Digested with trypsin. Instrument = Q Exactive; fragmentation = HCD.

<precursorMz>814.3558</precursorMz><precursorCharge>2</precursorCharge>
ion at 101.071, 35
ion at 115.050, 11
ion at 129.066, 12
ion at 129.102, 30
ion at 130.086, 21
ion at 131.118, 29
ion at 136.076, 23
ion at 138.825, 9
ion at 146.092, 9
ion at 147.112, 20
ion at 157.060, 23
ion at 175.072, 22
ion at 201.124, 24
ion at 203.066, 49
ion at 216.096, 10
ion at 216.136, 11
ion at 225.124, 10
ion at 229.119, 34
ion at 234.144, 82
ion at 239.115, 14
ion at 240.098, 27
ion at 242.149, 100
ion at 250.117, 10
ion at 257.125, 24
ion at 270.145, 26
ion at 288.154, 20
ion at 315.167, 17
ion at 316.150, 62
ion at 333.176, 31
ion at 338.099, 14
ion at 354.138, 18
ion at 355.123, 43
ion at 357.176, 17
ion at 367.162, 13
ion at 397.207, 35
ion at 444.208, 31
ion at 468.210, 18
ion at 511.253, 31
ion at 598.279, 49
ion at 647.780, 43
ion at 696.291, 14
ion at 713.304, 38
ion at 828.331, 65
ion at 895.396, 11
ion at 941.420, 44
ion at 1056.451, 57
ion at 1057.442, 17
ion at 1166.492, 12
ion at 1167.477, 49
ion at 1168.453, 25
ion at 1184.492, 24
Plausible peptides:
  SDLQQDLDDSNYSK (confidence 0.99)
Mods: none
Chemical formula: C66H102N18O30
Calculated mass: 1626.7009 Da
Mass error: -2.4 ppm
Intensity explained: 72%
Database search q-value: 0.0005
Order not fixed by the main ion series: S1-D2
Peak annotations: y1 (147.112) | y2 (234.144) | y3 (397.207) | y4 (511.253) | y5 (598.279) | y6 (713.304) | y7 (828.331) | y8 (941.420) | y9 (1056.451) | y10 (1184.492) | b2 (203.066) | b3 (316.150) | b4 (444.208) | y1-H2O (129.102) | y1-NH3 (130.086) | y2-H2O (216.136) | y10-H2O (1166.492) | y10-NH3 (1167.477) | y11-H2O 2+ (647.780) | a2 (175.072) | a3 (288.154) | internal-DL-CO (201.124) | internal-DL (229.119) | internal-LQ (242.149) | internal-QQ (257.125) | internal-DLQ (357.176) | Q immonium (101.071) | Y immonium (136.076)